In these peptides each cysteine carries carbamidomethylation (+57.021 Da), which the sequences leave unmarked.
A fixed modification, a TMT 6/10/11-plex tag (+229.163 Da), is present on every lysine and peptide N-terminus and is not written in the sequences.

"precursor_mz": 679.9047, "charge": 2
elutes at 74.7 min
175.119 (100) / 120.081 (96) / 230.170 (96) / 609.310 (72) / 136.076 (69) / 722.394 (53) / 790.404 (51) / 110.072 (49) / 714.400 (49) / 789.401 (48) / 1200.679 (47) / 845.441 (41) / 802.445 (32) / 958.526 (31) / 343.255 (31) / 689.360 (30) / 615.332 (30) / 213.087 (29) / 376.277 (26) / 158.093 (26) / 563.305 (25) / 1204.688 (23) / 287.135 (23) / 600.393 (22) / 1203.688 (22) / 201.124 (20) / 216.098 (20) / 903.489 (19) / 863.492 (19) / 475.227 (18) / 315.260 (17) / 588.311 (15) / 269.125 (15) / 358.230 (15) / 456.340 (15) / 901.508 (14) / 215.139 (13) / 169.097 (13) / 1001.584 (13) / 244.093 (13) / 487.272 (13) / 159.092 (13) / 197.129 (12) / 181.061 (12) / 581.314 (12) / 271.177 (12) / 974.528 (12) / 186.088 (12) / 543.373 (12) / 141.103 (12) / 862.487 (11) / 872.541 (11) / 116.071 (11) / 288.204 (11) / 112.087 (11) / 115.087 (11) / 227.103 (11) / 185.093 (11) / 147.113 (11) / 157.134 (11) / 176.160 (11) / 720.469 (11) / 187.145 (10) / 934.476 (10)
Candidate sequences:
1. QEQVMLLLR, secure, 99%
Mods: only the fixed ones
Chemical formula: C57[13C]4H108N15[15N]O16S
Backbone bonds with an ion: 8 of 8
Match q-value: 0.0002
From protein: EG:63B12.11 protein (EG:63B12.11, O97419)
Location: 43-51
Precursor neutral mass: 1357.795 Da
Order not shown by the fragments: none
Fragment ions:
y1: 175.119
intact tag: 230.170
b4: 714.400
b5: 845.441
b6: 958.526
b3: 615.332
y1-NH3: 158.093
b1: 358.230
y8: 1001.584
b2: 487.272
y2-NH3: 271.177
y7: 872.541
y2: 288.204
imm R-NH3: 112.087

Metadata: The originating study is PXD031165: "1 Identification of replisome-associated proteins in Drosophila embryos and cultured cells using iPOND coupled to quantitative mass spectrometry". This one is from Drosophila melanogaster. Conditions of this sample: extract: iPOND streptavidin pull-down of EdU-labelled nascent chromatin; multiplexed conditions: EdU pulse and thymidine chase replicates. Cleaved with trypsin. Fragmentation was carried out by HCD.